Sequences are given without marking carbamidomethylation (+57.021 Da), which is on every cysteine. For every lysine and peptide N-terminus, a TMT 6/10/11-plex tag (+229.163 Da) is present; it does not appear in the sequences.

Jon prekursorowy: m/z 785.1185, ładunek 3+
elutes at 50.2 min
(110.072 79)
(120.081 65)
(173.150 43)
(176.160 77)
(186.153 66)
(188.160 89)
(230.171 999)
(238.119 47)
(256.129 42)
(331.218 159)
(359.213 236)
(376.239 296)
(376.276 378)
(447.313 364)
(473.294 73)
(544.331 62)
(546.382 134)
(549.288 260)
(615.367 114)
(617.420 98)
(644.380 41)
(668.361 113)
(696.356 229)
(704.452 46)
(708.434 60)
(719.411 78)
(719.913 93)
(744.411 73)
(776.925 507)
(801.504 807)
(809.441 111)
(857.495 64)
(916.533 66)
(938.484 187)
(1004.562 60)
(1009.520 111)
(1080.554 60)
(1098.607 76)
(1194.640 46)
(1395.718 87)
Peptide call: EW(kyn)FLEAAKDPSAVAK (prob. 90%)
Mods: oxidation to kynurenine on W2 | Chemical formula: C100[13C]12H176N21[15N]3O30 | Calculated monoisotopic mass: 2352.3298 Da | Mass error: +1.7 ppm | Matched intensity: 83% | Cleavages seen: 14 of 14 | Neutral mass: 2352.334 Da
Peak identities:
mz,ion
120.081,imm(F)
230.171,intact tag
238.119,int. PSA-H2O
256.129,int. PSA
331.218,a1
359.213,b1
376.276,y1
447.313,y2
473.294,int. KD
544.331,int. AKD
546.382,y3
549.288,b2
615.367,int. AAKD
617.420,y4
668.361,a3
696.356,b3
704.452,y5
708.434,y10++
719.411,b8++
719.913,b8++ isotope
776.925,b9++
801.504,y6
809.441,b4
916.533,y7
938.484,b5
1009.520,b6
1080.554,b7

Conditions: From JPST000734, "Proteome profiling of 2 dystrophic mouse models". Taxonomy: Mus musculus. Sample conditions: strain: C57BL/6 background; material: tibialis anterior muscle; health: mixed: healthy and Duchenne muscular dystrophy models; time: 80 weeks of age; multiplexed genotypes: wild type, mdx, mdx52 (3 mice each); fraction: IEF fraction 56. Digestion enzyme: trypsin. Fragment spectra were generated by HCD and measured on Q Exactive.